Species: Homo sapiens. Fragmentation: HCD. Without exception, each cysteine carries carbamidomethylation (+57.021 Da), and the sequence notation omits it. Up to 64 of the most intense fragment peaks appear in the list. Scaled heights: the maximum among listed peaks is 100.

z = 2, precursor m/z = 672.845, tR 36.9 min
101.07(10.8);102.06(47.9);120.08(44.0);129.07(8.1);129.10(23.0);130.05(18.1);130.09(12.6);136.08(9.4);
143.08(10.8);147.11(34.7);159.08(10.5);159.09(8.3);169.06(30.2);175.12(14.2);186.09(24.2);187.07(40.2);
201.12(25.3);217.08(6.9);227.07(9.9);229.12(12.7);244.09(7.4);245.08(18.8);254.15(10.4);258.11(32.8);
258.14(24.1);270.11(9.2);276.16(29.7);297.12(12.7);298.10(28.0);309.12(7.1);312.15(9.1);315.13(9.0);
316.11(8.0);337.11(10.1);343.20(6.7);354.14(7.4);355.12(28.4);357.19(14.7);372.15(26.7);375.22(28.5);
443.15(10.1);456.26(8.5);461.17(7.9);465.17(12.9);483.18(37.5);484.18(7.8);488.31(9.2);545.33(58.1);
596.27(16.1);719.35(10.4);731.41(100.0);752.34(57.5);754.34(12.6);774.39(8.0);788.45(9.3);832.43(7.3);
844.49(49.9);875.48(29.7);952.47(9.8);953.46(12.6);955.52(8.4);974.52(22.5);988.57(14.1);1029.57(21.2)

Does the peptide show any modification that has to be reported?
No modification to report.

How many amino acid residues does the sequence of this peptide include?
12 amino acid residues.

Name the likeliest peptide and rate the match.
EGEGQIWGLVEK (confident)

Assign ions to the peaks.
101.07,immonium Q
102.06,a(1)
129.10,y(1)-H2O
130.09,y(1)-NH3
147.11,y(1)
159.08,a(2)
159.09,immonium W
169.06,b(2)-H2O
186.09,internal-GQ
187.07,b(2)
201.12,internal-VE-CO
229.12,internal-VE
244.09,internal-GEG
258.14,y(2)-H2O
276.16,y(2)
297.12,internal-EGQ-H2O
298.10,b(3)-H2O
315.13,internal-EGQ
316.11,b(3)
355.12,b(4)-H2O
357.19,internal-IWG
372.15,internal-GEGQ
375.22,y(3)
456.26,internal-WGLV
483.18,b(5)-H2O
488.31,y(4)
545.33,y(5)
596.27,b(6)-H2O
731.41,y(6)
844.49,y(7)
955.52,y(8)-NH3
1029.57,y(9)

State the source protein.
Nestin (NES, P48681), residues 496 to 507.

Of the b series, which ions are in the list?
b2 and b3.

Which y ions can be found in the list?
y1, y2, y3, y4, y5, y6, y7 and y9.

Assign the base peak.
It is y(6) at m/z 731.41: the last 6 residues (WGLVEK), charge 1+.